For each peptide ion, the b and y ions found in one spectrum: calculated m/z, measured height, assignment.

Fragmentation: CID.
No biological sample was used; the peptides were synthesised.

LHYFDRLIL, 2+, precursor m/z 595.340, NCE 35
245.186(1) = y2+
251.150(41) = b2+
281.145(1) = b4++
358.270(1) = y3+
414.214(19) = b3+
416.709(4) = b6++
470.269(1) = y7++
473.251(37) = b7++
514.371(4) = y4+
529.793(100) = b8++
538.798(41) = y8++
561.282(2) = b4+
629.398(6) = y5+
676.309(3) = b5+
776.466(25) = y6+
832.410(2) = b6+
939.530(76) = y7+
945.494(8) = b7+
1058.578(2) = b8+
1076.589(1) = y8+

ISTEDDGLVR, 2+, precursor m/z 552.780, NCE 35
175.119(3) = y1+
201.123(5) = b2+
274.187(2) = y2+
280.164(1) = y5++
302.171(1) = b3+
387.271(4) = y3+
402.198(3) = y7++
431.214(4) = b4+
444.293(100) = y4+
452.722(21) = y8++
496.238(7) = y9++
546.241(2) = b5+
559.320(9) = y5+
661.268(2) = b6+
674.347(23) = y6+
718.289(2) = b7+
803.389(12) = y7+
831.373(1) = b8+
904.437(26) = y8+
930.441(3) = b9+
991.469(9) = y9+

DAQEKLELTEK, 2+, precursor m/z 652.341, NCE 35
187.071(1) = b2+
276.155(4) = y2+
286.637(1) = b5++
315.130(6) = b3+
343.179(1) = b6++
377.203(12) = y3+
444.173(14) = b4+
464.243(1) = b8++
490.287(23) = y4+
495.279(1) = y8++
514.767(1) = b9++
559.309(12) = y9++
572.267(2) = b5+
579.288(1) = b10++
594.827(100) = y10++
619.330(19) = y5+
685.352(12) = b6+
732.414(41) = y6+
814.394(18) = b7+
860.509(32) = y7+
927.478(13) = b8+
989.551(28) = y8+
1028.526(7) = b9+
1117.610(3) = y9+
1157.568(10) = b10+

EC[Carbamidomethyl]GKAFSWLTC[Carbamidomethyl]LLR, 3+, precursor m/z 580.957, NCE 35
175.119(3) = y1+
201.147(1) = y3++
238.102(1) = b4++
281.163(3) = y4++
288.203(11) = y2+
290.081(2) = b2+
331.686(22) = y5++
347.102(2) = b3+
347.155(2) = b6++
388.228(14) = y6++
401.287(14) = y3+
475.197(16) = b4+
481.268(7) = y7++
483.711(6) = b8++
524.784(15) = y8++
540.253(14) = b9++
546.234(2) = b5+
561.318(47) = y4+
590.776(1) = b10++
598.318(1) = y9++
633.837(1) = y10++
662.365(100) = y5+
670.792(1) = b11++
693.302(2) = b6+
697.884(1) = y11++
726.395(18) = y12++
727.334(4) = b12++
775.449(29) = y6+
780.334(2) = b7+
783.876(4) = b13++
806.410(2) = y13++
961.529(2) = y7+
966.414(3) = b8+
1048.561(1) = y8+
1079.498(2) = b9+
1180.546(1) = b10+

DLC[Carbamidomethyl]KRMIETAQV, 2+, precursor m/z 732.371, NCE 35
229.118(6) = b2+
246.145(7) = y2+
317.182(2) = y3+
389.149(5) = b3+
418.230(4) = y4+
459.238(3) = b7++
474.253(1) = y8++
517.244(1) = b4+
523.760(4) = b8++
538.300(1) = y9++
547.272(4) = y5+
574.284(9) = b9++
609.802(17) = b10++
618.315(35) = y10++
660.356(6) = y6+
673.831(100) = b11++
674.857(42) = y11++
791.397(1) = y7+
804.385(7) = b6+
917.470(37) = b7+
947.498(9) = y8+
1046.512(35) = b8+
1075.593(5) = y9+
1147.560(9) = b9+
1218.597(34) = b10+
1235.624(2) = y10+
1346.656(1) = b11+
1348.708(1) = y11+

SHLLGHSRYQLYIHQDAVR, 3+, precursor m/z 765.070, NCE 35
225.098(9) = b2+
226.137(4) = b4++
230.629(2) = y4++
274.187(2) = y2+
323.177(1) = b6++
338.182(20) = b3+
345.224(12) = y3+
363.188(8) = y6++
444.744(4) = b8++
451.266(8) = b4+
460.251(6) = y4+
501.262(9) = y8++
508.288(10) = b5+
526.275(2) = b9++
557.804(3) = y9++
588.310(14) = y5+
590.305(18) = b10++
621.833(7) = y10++
645.347(18) = b6+
646.847(26) = b11++
703.365(25) = y11++
725.369(45) = y6+
728.378(92) = b12++
732.379(90) = b7+
781.415(11) = y12++
784.920(20) = b13++
838.453(17) = y7+
853.450(7) = b14++
888.480(13) = b8+
893.461(49) = y14++
917.479(11) = b15++
921.972(58) = y15++
974.992(37) = b16++
978.514(100) = y16++
1001.516(16) = y8+
1010.511(14) = b17++
1051.543(8) = b9+
1060.045(13) = b18++
1103.585(1) = y18++
1114.600(8) = y9+
1179.602(2) = b10+
1242.659(1) = y10+
1292.686(2) = b11+
1455.749(1) = b12+
1568.833(3) = b13+

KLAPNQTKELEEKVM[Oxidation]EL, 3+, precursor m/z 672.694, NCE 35
242.186(3) = b2+
261.145(2) = y2+
313.223(8) = b3+
318.175(1) = y5++
377.216(1) = b7++
408.180(6) = y3+
410.276(1) = b4+
441.264(2) = b8++
447.218(1) = y7++
503.760(1) = y8++
505.785(10) = b9++
507.248(5) = y4+
524.319(2) = b5+
562.327(12) = b10++
568.281(3) = y9++
626.848(6) = b11++
632.329(3) = y10++
635.343(29) = y5+
682.853(3) = y11++
691.370(5) = b12++
753.425(10) = b7+
755.417(12) = b13++
764.386(15) = y6+
803.903(4) = y13++
804.951(18) = b14++
852.430(81) = y14++
878.469(32) = b15++
881.520(8) = b8+
887.948(100) = y15++
893.428(18) = y7+
942.990(6) = b16++
944.490(99) = y16++
1006.513(12) = y8+
1010.563(1) = b9+
1123.647(1) = b10+
1135.555(10) = y9+
1252.690(1) = b11+
1263.650(2) = y10+
1364.698(1) = y11+
1381.732(1) = b12+
1492.756(1) = y12+
1509.827(1) = b13+
1703.852(1) = y14+

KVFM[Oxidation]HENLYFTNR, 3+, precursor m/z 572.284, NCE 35
175.119(3) = y1+
228.171(2) = b2+
269.143(2) = y4++
289.162(3) = y2+
330.170(4) = b5++
350.674(5) = y5++
375.239(2) = b3+
390.210(26) = y3+
394.692(12) = b6++
407.216(1) = y6++
451.713(45) = b7++
464.238(1) = y7++
508.255(79) = b8++
522.274(2) = b4+
528.759(4) = y8++
537.278(100) = y4+
589.787(26) = b9++
597.289(10) = y9++
659.333(11) = b5+
663.321(8) = b10++
670.806(8) = y10++
700.341(94) = y5+
713.845(3) = b11++
744.340(41) = y11++
770.866(3) = b12++
788.376(9) = b6+
793.875(63) = y12++
813.425(16) = y6+
902.419(5) = b7+
927.468(16) = y7+
1015.503(5) = b8+
1056.511(3) = y8+
1178.566(1) = b9+
1193.570(1) = y9+
1340.605(1) = y10+

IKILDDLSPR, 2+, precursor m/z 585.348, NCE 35
175.119(3) = y1+
242.186(6) = b2+
272.172(2) = y2+
292.194(1) = b5++
294.161(1) = y5++
351.674(1) = y6++
355.270(7) = b3+
359.204(4) = y3+
406.250(1) = b7++
408.217(1) = y7++
449.766(1) = b8++
464.759(1) = y8++
468.354(2) = b4+
472.288(100) = y4+
498.292(25) = b9++
528.806(12) = y9++
583.381(1) = b5+
587.315(4) = y5+
698.408(4) = b6+
702.342(18) = y6+
811.492(2) = b7+
815.426(27) = y7+
898.524(2) = b8+
928.510(30) = y8+
995.577(1) = b9+
1056.605(1) = y9+

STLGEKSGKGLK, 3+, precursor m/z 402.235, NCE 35
147.113(1) = y1+
159.113(1) = y3++
189.087(9) = b2+
223.160(1) = y4++
251.671(1) = y5++
260.197(1) = y2+
295.187(2) = y6++
302.171(1) = b3+
308.669(1) = b6++
317.218(1) = y3+
352.185(1) = b7++
359.193(6) = b4+
359.235(6) = y7++
380.695(1) = b8++
423.756(1) = y8++
444.743(1) = b9++
445.313(1) = y4+
452.267(29) = y9++
473.254(1) = b10++
488.235(1) = b5+
502.335(1) = y5+
508.809(100) = y10++
529.796(2) = b11++
559.332(4) = y11++
589.367(2) = y6+
616.330(1) = b6+
703.362(1) = b7+
717.462(1) = y7+
760.384(1) = b8+
846.504(1) = y8+
888.479(1) = b9+
903.526(1) = y9+

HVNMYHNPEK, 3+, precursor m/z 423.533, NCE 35
147.113(11) = y1+
176.092(1) = b3++
187.108(1) = y3++
237.135(12) = b2+
244.129(1) = y4++
276.155(2) = y2+
312.659(10) = y5++
323.144(1) = b5++
351.178(7) = b3+
373.208(22) = y3+
391.674(24) = b6++
394.190(5) = y6++
448.695(65) = b7++
459.711(4) = y7++
482.218(27) = b4+
487.251(24) = y4+
497.222(8) = b8++
516.732(25) = y8++
561.743(100) = b9++
566.266(30) = y9++
624.310(26) = y5+
645.281(25) = b5+
782.340(6) = b6+
787.373(4) = y6+
896.383(7) = b7+
918.414(1) = y7+
993.436(1) = b8+
1032.457(1) = y8+